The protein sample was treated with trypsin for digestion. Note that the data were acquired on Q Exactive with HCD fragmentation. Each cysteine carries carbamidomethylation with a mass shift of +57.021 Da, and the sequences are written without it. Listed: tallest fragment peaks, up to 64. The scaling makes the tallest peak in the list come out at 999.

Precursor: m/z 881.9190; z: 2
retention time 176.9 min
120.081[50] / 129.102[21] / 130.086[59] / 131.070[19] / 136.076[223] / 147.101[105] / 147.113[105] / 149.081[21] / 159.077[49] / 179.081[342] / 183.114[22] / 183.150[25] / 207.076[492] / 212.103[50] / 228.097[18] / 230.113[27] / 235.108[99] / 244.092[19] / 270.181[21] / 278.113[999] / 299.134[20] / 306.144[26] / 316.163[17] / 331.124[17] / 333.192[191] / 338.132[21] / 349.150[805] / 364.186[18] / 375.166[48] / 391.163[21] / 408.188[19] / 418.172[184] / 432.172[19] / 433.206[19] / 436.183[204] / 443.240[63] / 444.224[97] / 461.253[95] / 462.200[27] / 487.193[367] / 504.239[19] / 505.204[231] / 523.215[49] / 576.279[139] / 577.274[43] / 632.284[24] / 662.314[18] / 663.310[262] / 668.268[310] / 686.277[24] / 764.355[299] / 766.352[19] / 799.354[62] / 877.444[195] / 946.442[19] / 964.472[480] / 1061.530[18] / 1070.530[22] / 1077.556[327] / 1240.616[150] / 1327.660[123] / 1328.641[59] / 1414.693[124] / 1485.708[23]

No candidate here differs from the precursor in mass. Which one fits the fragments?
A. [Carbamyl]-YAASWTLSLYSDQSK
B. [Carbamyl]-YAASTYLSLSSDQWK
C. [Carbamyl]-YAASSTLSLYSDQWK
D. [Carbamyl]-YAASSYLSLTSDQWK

Pick D, [Carbamyl]-YAASSYLSLTSDQWK. How many b and y ions match? 8 for A, 12 for B, 14 for C and 20 for D.

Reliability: probable
Peaks accounted for: 129.102 (y(1)-H2O), 130.086 (y(1)-NH3), 136.076 (immonium Y), 147.113 (y(1)), 159.077 (int(AS)), 179.081 (a(1)), 207.076 (b(1)), 212.103 (int(AAS-H2O)), 230.113 (int(AAS)), 244.092 (int(DQ)), 278.113 (b(2)), 316.163 (y(2)-NH3), 331.124 (int(SDQ)), 333.192 (y(2)), 338.132 (int(SSY)), 349.150 (b(3)), 364.186 (int(SYL)), 408.188 (a(4)), 418.172 (b(4)-H2O), 432.172 (int(TSDQ)), 436.183 (b(4)), 443.240 (y(3)-H2O), 444.224 (y(3)-NH3), 461.253 (y(3)), 505.204 (b(5)-H2O), 523.215 (b(5)), 576.279 (y(4)), 663.310 (y(5)), 668.268 (b(6)-H2O), 686.277 (b(6)), 764.355 (y(6)), 799.354 (b(7)), 877.444 (y(7)), 964.472 (y(8)), 1077.556 (y(9)), 1240.616 (y(10)), 1327.660 (y(11)), 1414.693 (y(12)), 1485.708 (y(13))